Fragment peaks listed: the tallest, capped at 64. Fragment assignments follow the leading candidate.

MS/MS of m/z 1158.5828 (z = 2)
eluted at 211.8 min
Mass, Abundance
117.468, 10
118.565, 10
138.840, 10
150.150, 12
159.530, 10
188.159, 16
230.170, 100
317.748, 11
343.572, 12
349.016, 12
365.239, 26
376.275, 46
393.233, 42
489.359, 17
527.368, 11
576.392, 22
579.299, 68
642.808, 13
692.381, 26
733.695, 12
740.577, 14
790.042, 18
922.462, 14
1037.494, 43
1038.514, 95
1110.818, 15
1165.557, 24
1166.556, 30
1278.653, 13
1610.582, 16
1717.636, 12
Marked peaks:
376.275 y1 +K[TMT6plex]
489.359 y2 +L
576.392 y3 +S
1038.514 y7
393.233 b1 +[TMT6plex]-Y
579.299 b3 +AD
692.381 b4 +L
922.462 b6 +TE
1037.494 b7 +D
1165.557 b8 +Q
365.239 a1
230.170 whole tag
1166.556 b8 M+1
Rank 1: [TMT6plex]-YADLTEDQLPSC[Methylthio]ESLK[TMT6plex]
Confidence in the match: 99%
Molecular formula: C94[13C]8H164N20[15N]2O34S2 | Calculated monoisotopic mass: 2315.1431 Da | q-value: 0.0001 | Organism: Oryctolagus cuniculus | Order not fixed by the main ion series: A2-D3, T5-E6, P10-E13

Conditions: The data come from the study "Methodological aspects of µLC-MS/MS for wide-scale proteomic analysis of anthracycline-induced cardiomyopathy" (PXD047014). The sample comes from Oryctolagus cuniculus. Conditions of this sample: strain: New Zealand White; material: left ventricular myocardium; tmt channels: daunorubicin-treated and saline control, 3 animals each. Digest: trypsin. The mass spectrometer used was Q Exactive, with HCD as the fragmentation method.